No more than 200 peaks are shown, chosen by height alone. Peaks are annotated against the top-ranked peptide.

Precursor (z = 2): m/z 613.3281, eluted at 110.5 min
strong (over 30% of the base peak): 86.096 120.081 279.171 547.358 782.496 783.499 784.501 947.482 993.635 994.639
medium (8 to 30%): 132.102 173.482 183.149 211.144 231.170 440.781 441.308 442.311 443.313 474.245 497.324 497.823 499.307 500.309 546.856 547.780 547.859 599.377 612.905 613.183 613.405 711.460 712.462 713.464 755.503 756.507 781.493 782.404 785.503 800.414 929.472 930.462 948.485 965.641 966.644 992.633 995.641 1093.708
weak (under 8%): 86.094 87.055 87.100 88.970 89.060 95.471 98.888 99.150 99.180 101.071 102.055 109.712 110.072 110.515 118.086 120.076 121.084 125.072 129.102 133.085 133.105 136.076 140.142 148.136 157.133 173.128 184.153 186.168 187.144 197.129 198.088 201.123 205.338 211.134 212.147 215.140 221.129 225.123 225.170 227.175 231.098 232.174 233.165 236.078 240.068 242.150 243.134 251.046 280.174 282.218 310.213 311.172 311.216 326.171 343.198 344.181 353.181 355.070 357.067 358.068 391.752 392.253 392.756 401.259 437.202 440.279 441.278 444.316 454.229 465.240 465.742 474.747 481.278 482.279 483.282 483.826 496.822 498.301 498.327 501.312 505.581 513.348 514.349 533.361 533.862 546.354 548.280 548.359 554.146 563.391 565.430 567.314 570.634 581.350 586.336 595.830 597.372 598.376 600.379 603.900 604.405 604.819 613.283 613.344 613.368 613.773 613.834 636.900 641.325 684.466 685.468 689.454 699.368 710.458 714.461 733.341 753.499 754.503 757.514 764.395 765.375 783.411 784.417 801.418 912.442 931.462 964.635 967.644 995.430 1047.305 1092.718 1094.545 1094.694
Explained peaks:
- 132.102: y1
- 279.171: y2
- 641.325: y5
- 242.150: b2
- 343.198: b3
- 699.368: b6
- 800.414: b7
- 947.482: b8
- 1094.545: b9
- 225.123: b2-17
- 326.171: b3-17
- 454.229: b4-18
- 567.314: b5-18
- 782.404: b7-18
- 929.472: b8-18
- 930.462: b8-17
- 101.071: a1
- 604.819: p-17^2
- 344.181: int. LTE
- 86.096: immonium L/I
- 87.055: immonium N
- 102.055: immonium E
- 120.081: immonium F
- 87.100: immonium L/I M+1
- 121.084: immonium F M+1
- 133.105: y1 M+1
- 280.174: y2 M+1
- 783.411: b7-18 M+1
- 784.417: b7-18 M+2
- 801.418: b7 M+1
- 931.462: b8-17 M+1
- 948.485: b8 M+1
Best hit: QLTELNTFFL, probability 99%
Mods: none
Calculated mass: 1224.6390 Da
Precursor error: +2.1 ppm
Protein match: Phosphatidylserine synthase 1 (PTDSS1, P48651)
Taxon: Homo sapiens
Precursor neutral mass: 1224.642 Da

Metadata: The analysed material came from Homo sapiens. Experimental condition: run type: fraction series; strain: SK-N-MC expressing HLA-A*02:01; material: cells; health: Ewing sarcoma; treatment: interferon gamma; dose: 100 IU/mL; time: 24 h; extract: HLA class I peptides (bb7.2 immunoprecipitation); fraction: 3. Take into account that no protease digestion was applied to these peptides. Fragmentation by HCD; spectra measured on Orbitrap Fusion.